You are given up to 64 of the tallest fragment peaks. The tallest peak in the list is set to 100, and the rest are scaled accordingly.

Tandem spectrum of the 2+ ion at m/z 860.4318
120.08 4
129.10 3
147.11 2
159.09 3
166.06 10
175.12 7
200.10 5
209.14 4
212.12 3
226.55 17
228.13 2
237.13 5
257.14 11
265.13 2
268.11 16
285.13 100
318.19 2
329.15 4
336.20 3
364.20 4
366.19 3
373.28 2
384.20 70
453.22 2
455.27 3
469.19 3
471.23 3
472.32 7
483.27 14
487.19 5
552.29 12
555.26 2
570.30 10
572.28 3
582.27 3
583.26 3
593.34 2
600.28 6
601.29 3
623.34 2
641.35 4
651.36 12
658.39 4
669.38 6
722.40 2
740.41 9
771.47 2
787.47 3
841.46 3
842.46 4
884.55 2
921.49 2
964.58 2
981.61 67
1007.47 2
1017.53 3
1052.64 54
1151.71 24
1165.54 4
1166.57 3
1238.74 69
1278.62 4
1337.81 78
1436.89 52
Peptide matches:
#1 AQEIIDELQEYVNR (0.30)
#2 none of these (0.70)
Annotated peaks: 175.12 (y1), 200.10 (b2), 329.15 (b3), 921.49 (y7), 1165.54 (y9), 1278.62 (y10)

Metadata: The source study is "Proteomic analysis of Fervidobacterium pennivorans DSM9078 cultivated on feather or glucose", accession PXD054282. The sample was prepared from Fervidobacterium pennivorans DSM 9078. Conditions of this sample: strain: DSM 9078; genome: CP003260. The protein sample was treated with trypsin for digestion. Instrument | Orbitrap Exploris 480.